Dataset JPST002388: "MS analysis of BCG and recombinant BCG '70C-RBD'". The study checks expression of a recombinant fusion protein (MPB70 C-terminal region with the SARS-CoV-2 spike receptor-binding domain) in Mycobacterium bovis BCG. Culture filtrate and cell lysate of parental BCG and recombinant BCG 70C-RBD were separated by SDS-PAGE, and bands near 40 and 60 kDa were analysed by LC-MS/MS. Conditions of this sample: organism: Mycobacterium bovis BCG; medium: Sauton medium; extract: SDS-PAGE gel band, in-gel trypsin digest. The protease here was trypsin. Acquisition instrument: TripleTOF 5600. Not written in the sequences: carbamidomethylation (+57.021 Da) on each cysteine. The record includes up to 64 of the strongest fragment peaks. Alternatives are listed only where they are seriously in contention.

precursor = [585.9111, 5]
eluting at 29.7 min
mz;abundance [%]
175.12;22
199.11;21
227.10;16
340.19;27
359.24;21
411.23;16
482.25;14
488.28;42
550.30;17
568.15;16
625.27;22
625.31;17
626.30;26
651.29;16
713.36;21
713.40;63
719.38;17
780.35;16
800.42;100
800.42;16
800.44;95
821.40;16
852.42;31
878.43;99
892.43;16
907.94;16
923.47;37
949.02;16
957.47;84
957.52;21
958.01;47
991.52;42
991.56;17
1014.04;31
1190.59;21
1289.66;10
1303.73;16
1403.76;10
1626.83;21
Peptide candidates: {"VPGPHFDAGIAGAVLHSTADLVSGAPELAR": 0.90}
Modified residues: none
Formula: C130H205N37O40
Error: +1.6 ppm
Explained intensity: 50%
Bond coverage: 13 of 29
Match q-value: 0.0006
Measured neutral mass: 2924.519 Da
Residues whose order the peaks leave open: V1-A8, A11-A13, L15-S17, T18-D20, G24-P26, L28-A29
Ion assignments: 175.12 [y1], 199.11 [int(PE-28)], 227.10 [int(PE)], 340.19 [int(PEL)], 359.24 [y3], 488.28 [y4], 625.27 [int(PHFDAG)], 651.29 [int(PGPHFD)], 713.40 [y7], 800.42 [y8], 821.40 [b8], 878.43 [b9], 957.47 [b20^2+], 991.52 [b10], 1014.04 [b21^2+], 1190.59 [b13], 1289.66 [b14], 1626.83 [b17]